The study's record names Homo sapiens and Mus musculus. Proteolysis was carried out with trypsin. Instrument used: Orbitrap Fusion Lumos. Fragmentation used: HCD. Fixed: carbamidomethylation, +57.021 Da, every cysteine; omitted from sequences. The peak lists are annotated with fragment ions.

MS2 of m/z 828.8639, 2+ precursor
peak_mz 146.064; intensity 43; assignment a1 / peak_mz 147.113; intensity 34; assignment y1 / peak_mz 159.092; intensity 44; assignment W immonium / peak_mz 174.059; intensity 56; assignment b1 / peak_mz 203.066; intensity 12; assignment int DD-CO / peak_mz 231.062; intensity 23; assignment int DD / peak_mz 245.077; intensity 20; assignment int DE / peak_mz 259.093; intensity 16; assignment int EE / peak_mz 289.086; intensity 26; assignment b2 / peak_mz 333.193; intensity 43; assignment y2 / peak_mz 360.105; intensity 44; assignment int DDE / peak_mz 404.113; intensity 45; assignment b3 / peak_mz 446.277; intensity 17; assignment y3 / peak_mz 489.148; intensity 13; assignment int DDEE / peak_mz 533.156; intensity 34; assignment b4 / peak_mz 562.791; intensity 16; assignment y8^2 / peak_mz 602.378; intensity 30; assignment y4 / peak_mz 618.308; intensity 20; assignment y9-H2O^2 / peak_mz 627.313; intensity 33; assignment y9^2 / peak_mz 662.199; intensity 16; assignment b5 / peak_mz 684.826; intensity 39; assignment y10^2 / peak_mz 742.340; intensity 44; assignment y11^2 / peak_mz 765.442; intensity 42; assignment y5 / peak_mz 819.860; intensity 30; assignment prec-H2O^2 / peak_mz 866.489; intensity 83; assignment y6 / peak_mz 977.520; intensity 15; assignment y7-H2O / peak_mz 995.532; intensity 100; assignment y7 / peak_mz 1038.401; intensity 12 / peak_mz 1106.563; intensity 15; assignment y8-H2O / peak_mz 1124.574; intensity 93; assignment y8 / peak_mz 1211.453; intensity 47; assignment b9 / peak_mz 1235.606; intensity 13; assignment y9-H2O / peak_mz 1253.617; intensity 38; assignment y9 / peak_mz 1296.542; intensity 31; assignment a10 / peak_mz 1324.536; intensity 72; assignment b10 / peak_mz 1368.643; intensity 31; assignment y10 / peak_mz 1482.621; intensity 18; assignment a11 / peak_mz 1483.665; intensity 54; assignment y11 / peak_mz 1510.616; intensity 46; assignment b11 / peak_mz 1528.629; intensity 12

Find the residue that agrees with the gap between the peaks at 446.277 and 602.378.
Gap: 156.101 | Match: arginine (R) | Residue mass: 156.101

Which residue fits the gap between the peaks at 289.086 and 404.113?
Gap: 115.027 | Match: aspartate (D) | Residue mass: 115.027

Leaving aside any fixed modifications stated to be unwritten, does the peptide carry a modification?
Yes, the peptide has acetylation on the N-terminus.

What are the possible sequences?
1. (+42.01)-MDDEEETYRLWK (prob. 99%)

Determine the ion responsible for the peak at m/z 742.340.
Assignment for m/z 742.340: y11^2, i.e. the last 11 residues (DDEEETYRLWK), charge 2+.

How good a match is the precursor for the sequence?
We calculate m/z 828.8641, so the error is -0.3 ppm.

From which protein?
DNA-directed RNA polymerases I, II, and III subunit RPABC1 (POLR2E, P19388, Homo sapiens), residues 1 to 12; it is shared, with other genes numbering 1.